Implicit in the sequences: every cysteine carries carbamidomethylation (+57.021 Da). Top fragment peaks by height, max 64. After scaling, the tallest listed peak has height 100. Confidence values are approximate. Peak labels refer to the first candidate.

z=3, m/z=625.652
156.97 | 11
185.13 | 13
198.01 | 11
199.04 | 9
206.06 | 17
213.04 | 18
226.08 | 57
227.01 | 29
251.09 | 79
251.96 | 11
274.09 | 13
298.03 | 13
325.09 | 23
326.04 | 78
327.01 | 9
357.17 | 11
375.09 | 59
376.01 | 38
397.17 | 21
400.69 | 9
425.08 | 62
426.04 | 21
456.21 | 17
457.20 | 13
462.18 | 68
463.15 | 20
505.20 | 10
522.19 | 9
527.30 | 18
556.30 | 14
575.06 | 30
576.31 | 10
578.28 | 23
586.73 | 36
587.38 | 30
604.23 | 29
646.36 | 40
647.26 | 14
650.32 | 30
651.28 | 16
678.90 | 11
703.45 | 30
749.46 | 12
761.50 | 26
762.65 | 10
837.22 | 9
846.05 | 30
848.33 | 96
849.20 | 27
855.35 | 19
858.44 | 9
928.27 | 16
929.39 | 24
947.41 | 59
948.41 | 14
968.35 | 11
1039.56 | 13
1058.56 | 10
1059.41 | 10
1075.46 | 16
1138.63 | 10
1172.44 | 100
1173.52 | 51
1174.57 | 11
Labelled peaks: y3+ 375.09 | y4+ 462.18 | y5+ 575.06 | y6+ 646.36 | y7+ 761.50 | y8+ 848.33 | y8++ 425.08 | y9+ 947.41 | y10+ 1075.46 | y11+ 1172.44 | y11++ 586.73 | b4+ 505.20 | b5+ 604.23 | b6+ 703.45 | b8+ 928.27 | y3-H2O+ 357.17 | a2+ 251.09 | y4+ isotope 463.15 | y6+ isotope 647.26 | y7+ isotope 762.65 | y8+ isotope 849.20 | y9+ isotope 948.41 | y11+ isotope 1173.52
Sequences that fit:
* MFPEVVPQVSDALSPMK (prob. 0.99)
Bonds covered: 11 of 16
Protein: 4Fe-4S binding domain protein (HMPREF0389_01130, D6GSP3)
Location: 309-325
Taxon: Filifactor alocis
Neutral mass: 1873.934 Da
Order taken from the database: M1-E4, P15-K17

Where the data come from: The specimen is from Filifactor alocis. Proteins were proteolysed with trypsin. Spectra were recorded on Orbitrap Fusion using HCD fragmentation. Fragment masses are of low resolution, good to about 0.5 m/z.